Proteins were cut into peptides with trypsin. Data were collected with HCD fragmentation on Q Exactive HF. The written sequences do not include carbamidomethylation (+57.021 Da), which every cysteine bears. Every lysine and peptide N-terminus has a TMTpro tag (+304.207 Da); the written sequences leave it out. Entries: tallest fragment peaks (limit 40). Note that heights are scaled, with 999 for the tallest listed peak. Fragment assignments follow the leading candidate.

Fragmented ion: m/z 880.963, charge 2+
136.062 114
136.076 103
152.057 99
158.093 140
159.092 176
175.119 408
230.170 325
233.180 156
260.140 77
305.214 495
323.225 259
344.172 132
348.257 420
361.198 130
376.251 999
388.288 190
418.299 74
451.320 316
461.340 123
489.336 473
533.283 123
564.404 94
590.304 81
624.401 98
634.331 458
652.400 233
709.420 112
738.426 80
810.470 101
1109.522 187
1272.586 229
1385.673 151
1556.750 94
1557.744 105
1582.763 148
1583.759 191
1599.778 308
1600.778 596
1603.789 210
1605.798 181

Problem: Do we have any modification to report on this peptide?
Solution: Nope.

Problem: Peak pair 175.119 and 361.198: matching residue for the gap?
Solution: The match is tryptophan (W): gap 186.079, residue mass 186.079.

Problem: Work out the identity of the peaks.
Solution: {"376.251": "b1+", "305.214": "tag ion", "489.336": "b2+", "634.331": "y5+", "348.257": "a1+", "175.119": "y1+", "652.400": "b3+", "1272.586": "y11+", "1109.522": "y10+", "159.092": "immonium W", "1385.673": "y12+", "158.093": "y1-NH3+", "344.172": "y2-NH3+", "361.198": "y2+", "461.340": "a2+", "533.283": "y4+", "709.420": "b4+", "136.076": "immonium Y", "810.470": "b5+", "624.401": "a3+"}

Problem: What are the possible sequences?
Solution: ALYGTTSETATWR
Probability correct: 99%